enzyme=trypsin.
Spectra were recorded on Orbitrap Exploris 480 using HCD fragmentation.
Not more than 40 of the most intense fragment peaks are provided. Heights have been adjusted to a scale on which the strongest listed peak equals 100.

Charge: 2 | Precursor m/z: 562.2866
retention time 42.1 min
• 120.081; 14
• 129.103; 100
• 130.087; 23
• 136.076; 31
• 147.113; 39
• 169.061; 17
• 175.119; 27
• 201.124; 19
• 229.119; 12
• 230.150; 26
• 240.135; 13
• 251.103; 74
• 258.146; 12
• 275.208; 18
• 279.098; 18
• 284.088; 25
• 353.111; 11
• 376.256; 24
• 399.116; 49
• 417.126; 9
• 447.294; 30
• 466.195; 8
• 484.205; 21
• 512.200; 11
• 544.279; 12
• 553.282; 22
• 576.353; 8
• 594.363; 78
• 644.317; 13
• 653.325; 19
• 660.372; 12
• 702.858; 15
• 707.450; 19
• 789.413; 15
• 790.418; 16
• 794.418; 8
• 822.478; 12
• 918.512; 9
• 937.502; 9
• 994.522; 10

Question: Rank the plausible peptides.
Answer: EGDDIFATKK (prob. 0.99)

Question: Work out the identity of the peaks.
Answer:
  120.081 immonium F
  129.103 y1-H2O
  130.087 y1-NH3
  147.113 y1
  169.061 b2-H2O
  201.124 int. DI-CO
  229.119 int. DI
  230.150 int. TK
  275.208 y2
  284.088 b3-H2O
  376.256 y3
  399.116 b4-H2O
  417.126 b4
  447.294 y4
  512.200 b5-H2O
  553.282 precursor-H2O++
  576.353 y5-H2O
  594.363 y5
  707.450 y6
  822.478 y7
  937.502 y8
  994.522 y9